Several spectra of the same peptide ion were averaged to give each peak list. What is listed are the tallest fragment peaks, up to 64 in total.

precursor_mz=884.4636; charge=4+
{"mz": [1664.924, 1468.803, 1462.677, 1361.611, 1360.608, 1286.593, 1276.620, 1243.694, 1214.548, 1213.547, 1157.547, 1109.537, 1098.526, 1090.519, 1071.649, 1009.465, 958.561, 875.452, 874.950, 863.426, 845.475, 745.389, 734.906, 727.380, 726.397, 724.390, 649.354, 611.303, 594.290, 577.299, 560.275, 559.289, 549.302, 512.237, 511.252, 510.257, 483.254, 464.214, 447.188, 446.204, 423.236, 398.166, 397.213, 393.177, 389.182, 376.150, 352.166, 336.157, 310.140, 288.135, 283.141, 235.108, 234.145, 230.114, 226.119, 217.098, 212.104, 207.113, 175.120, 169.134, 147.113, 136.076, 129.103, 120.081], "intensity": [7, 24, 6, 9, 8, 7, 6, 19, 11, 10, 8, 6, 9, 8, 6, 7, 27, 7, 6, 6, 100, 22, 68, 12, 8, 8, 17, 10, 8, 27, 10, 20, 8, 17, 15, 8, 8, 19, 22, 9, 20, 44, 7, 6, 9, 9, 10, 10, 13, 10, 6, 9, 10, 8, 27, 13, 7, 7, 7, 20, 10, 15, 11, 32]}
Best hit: QTYALPAPPDLSGGAGTSSVPVPQGDILPVSNSTLK
Chance of being right: 90%
Molecular formula: C156H252N40O53
Calculated mass: 3533.8253 Da
Matched intensity: 70%
Cleavages seen: 13 of 35
Identified fragments:
845.475 → y8
734.906 → y14^2
398.166 → PQGD internal
577.299 → b5
958.561 → y9
226.119 → PQ internal
1468.803 → y14
745.389 → b7
447.188 → b4-17
423.236 → y8^2
559.289 → b5-18
464.214 → b4
1243.694 → y12
649.354 → y6
511.252 → PQGDI internal
136.076 → imm. Y
310.140 → PPD internal
727.380 → b7-18
129.103 → y1-18
336.157 → TYA internal
560.275 → b5-17
147.113 → y1
235.108 → YA internal
446.204 → b4-18
376.150 → b3-17
594.290 → PVPQGD internal
230.114 → b2
510.257 → PPDLS internal
726.397 → y14-17^2
549.302 → a5
1664.924 → y16
207.113 → YA-28 internal
212.104 → b2-18
283.141 → PQG internal
1071.649 → y10
393.177 → b3

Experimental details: The sample was obtained from Escherichia coli. Fragmentation was carried out by HCD.